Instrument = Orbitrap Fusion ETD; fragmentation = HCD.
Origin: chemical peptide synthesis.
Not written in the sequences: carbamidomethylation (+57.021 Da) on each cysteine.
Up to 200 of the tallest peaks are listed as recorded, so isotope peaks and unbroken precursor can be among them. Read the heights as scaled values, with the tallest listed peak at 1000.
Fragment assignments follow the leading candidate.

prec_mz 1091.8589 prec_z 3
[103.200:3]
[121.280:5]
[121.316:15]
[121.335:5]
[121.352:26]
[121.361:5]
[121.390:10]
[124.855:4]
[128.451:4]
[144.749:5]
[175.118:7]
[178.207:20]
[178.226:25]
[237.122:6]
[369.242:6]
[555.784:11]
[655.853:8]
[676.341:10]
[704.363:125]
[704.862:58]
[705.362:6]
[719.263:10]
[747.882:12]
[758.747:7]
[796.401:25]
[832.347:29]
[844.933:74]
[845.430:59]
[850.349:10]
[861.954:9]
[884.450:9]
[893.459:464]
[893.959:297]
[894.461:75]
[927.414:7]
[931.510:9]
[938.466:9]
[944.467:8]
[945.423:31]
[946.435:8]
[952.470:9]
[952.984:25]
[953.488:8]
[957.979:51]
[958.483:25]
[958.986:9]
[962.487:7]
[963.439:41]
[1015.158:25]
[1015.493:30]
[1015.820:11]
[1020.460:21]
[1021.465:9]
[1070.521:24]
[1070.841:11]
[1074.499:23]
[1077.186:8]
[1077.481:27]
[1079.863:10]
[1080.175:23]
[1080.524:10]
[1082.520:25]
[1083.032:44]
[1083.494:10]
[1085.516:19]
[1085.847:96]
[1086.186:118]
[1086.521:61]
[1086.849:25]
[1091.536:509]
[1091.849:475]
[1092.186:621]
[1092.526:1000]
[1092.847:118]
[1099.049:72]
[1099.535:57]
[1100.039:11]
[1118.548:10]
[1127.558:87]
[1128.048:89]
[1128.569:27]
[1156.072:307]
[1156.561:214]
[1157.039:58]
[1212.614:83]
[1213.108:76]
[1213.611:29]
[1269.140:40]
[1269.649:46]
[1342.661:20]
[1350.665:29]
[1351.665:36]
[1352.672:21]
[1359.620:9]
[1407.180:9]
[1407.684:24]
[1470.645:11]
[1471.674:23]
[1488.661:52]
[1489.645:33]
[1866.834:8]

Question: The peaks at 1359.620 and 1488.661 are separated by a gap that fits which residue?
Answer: The peaks are 129.041 apart, matching glutamate (E) with residue mass 129.043.

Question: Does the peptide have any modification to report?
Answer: Yes, it has oxidation on M6.

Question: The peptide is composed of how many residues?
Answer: It contains 30 residues.

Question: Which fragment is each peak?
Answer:
  175.118 y1 +R
  555.784 y9(2+)
  655.853 y11(2+) +SL
  1407.684 y12 +P
  704.363 y12(2+)
  747.882 y13(2+) +S
  796.401 y14(2+) +P
  844.933 y15(2+) +P
  893.459 y16(2+) +P
  957.979 y17(2+) +E
  1099.049 y20(2+) +PGQ
  1127.558 y21(2+) +G
  1156.072 y22(2+) +G
  1212.614 y23(2+) +L
  1269.140 y24(2+) +L
  1342.661 y25(2+) +M[+15.9949]
  1407.180 y26(2+) +E
  1471.674 y27(2+) +E
  1015.158 y28(3+) +T
  850.349 b7
  963.439 b8 +L
  1020.460 b9 +G
  1077.481 b10 +G
  1359.620 b13 +PGQ
  1488.661 b14 +E
  1866.834 b18
  884.450 y16-H2O(2+)
  1118.548 y21-H2O(2+)
  719.263 b6-H2O
  832.347 b7-H2O
  945.423 b8-H2O
  1470.645 b14-H2O
  1070.521 precursor-CH4SO(3+)
  1085.847 precursor-H2O(3+)
  1091.849 precursor(3+)
  704.862 y12(2+) 13C
  705.362 y12(2+) 13C2
  845.430 y15(2+) 13C
  893.959 y16(2+) 13C
  894.461 y16(2+) 13C2
  946.435 b8-H2O 13C
  958.483 y17(2+) 13C
  958.986 y17(2+) 13C2
  1015.493 y28(3+) 13C
  1015.820 y28(3+) 13C2
  1021.465 b9 13C
  1070.841 precursor-CH4SO(3+) 13C
  1086.186 precursor-H2O(3+) 13C
  1086.521 precursor-H2O(3+) 13C2
  1086.849 precursor-H2O(3+) 13C3
  1092.186 precursor(3+) 13C
  1092.526 precursor(3+) 13C2
  1092.847 precursor(3+) 13C3
  1099.535 y20(2+) 13C
  1100.039 y20(2+) 13C2
  1128.048 y21(2+) 13C
  1156.561 y22(2+) 13C
  1213.108 y23(2+) 13C
  1213.611 y23(2+) 13C2
  1269.649 y24(2+) 13C
  1489.645 b14 13C

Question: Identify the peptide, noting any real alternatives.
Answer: ETTEEM[+15.9949]LLGGPGQEPPPSPSLDDYVRSISR
Probability: 0.99